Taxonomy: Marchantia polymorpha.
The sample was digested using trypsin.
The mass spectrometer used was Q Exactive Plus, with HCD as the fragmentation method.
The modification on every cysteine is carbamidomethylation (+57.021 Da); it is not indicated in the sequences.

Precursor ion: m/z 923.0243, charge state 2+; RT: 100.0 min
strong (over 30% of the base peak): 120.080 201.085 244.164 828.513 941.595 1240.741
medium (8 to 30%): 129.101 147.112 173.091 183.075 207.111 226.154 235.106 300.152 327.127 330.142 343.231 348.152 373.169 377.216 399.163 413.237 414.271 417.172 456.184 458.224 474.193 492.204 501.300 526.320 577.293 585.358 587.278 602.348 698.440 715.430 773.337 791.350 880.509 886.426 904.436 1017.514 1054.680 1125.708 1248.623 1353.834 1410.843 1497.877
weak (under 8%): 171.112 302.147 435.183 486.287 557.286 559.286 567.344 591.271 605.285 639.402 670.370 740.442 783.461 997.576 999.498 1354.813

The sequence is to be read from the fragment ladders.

With a charge of 2+, the precursor at m/z 923.0243 amounts to 1844.034 Da as a neutral molecule.

y series, read from the C-terminus, beginning at water plus a proton (19.018):
y1 147.112: +128.094 = K
y2 244.164: +97.052 = P
y3 343.231: +99.067 = V
y4 414.271: +71.040 = A
y5 501.300: +87.029 = S
y6 602.348: +101.048 = T
y7 715.430: +113.082 = L/I
y8 828.513: +113.083 = L/I
y9 941.595: +113.082 = L/I
y10 1054.680: +113.085 = L/I
y11 1125.708: +71.028 = A
y12 1240.741: +115.033 = D
y13 1353.834: +113.093 = L/I
y14 1410.843: +57.009 = G
y15 1497.877: +87.034 = S
Going from the last y ion to the whole peptide (MH+): 347.16 = an open gap

b series read N-terminus first; origin at a proton (1.007):
b2 201.085: +200.078 = a gap, perhaps A + E
b3 348.152: +147.067 = F
b4 435.183: +87.031 = S
b5 492.204: +57.021 = G
b6 605.285: +113.081 = L/I
b 791.350: +186.065 = a gap, perhaps W, or A + D, or E + G
b 904.436: +113.086 = L/I
b 1017.514: +113.078 = L/I

Sequence with mass gaps: [200.078 Da]FSGLDALLLLTSAVPK. L stands for leucine or isoleucine, which have the same mass.

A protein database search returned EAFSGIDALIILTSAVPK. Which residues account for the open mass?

EA weighs 200.080, for the gap of 200.078.
Peptide mass: 1844.030 Da (calculated).

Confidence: very high
Assignments:
- y2, 244.164
- imm(F), 120.080
- y12, 1240.741
- b2, 201.085
- y9, 941.595
- y8, 828.513
- y7, 715.430
- y6, 602.348
- y14, 1410.843
- y10, 1054.680
- y15, 1497.877
- y11, 1125.708
- b3-H2O, 330.142
- b3, 348.152
- a2, 173.091
- b8-H2O, 773.337
- b5-H2O, 474.193
- b5, 492.204
- y5, 501.300
- b8, 791.350
- y3, 343.231
- int. IDAL, 413.237
- y1, 147.112
- b9, 904.436
- y13, 1353.834
- int. FS, 235.106
- b6-H2O, 587.278
- int. IDA, 300.152
- b2-H2O, 183.075
- b10, 1017.514
- y2-H2O, 226.154
- a6, 577.293
- b4-H2O, 417.172
- int. SGID, 373.169
- b9-H2O, 886.426
- int. FS-CO, 207.111
- y1-H2O, 129.101
- y4, 414.271
- b4, 435.183
- b6, 605.285
- int. GI, 171.112
- y15-H2O++, 740.442
- b10-H2O, 999.498